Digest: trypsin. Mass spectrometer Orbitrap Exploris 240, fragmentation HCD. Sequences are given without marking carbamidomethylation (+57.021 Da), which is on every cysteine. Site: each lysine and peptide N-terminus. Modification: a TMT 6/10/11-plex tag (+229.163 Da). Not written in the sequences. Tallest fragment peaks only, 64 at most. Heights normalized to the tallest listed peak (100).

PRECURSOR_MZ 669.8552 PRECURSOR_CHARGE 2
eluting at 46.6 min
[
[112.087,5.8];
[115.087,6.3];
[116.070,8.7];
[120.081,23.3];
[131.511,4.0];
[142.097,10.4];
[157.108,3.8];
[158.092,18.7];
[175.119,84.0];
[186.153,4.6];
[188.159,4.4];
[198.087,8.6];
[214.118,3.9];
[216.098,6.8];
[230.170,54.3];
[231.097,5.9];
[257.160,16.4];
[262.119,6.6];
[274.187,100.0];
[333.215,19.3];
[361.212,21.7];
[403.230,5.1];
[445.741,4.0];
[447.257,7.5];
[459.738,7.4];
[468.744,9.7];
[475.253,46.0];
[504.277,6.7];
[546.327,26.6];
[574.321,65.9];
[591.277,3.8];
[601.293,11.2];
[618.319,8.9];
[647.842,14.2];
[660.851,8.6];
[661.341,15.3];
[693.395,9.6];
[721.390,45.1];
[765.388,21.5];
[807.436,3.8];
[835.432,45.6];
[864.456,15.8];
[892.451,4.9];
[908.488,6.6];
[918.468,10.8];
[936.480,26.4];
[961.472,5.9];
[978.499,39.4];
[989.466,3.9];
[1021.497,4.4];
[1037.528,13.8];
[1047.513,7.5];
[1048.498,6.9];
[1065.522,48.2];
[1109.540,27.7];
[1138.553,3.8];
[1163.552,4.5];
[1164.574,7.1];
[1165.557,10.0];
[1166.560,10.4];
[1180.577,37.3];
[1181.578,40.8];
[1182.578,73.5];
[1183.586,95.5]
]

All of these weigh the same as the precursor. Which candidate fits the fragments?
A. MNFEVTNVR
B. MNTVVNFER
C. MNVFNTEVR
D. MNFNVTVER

C fits best. Totals of matched b and y ions: 8 for A, 6 for B, 15 for C and 10 for D.

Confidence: 99%
Peak annotations:
imm. R-NH3	112.087
imm. F	120.081
y1-H2O	157.108
y1-NH3	158.092
y1	175.119
NT-H2O internal	198.087
NV internal	214.118
NT internal	216.098
tag ion	230.170
TE internal	231.097
y2-NH3	257.160
FN internal	262.119
y2	274.187
a1	333.215
b1	361.212
y3	403.230
a2	447.257
b2	475.253
y4	504.277
a3	546.327
b3	574.321
y5-NH3	601.293
y5	618.319
p-H2O^2+	660.851
p-NH3^2+	661.341
a4	693.395
b4	721.390
y6	765.388
a5	807.436
b5	835.432
y7	864.456
a6	908.488
b6-H2O	918.468
b6	936.480
y8-NH3	961.472
y8	978.499
a7	1037.528
b7-H2O	1047.513
b7-NH3	1048.498
b7	1065.522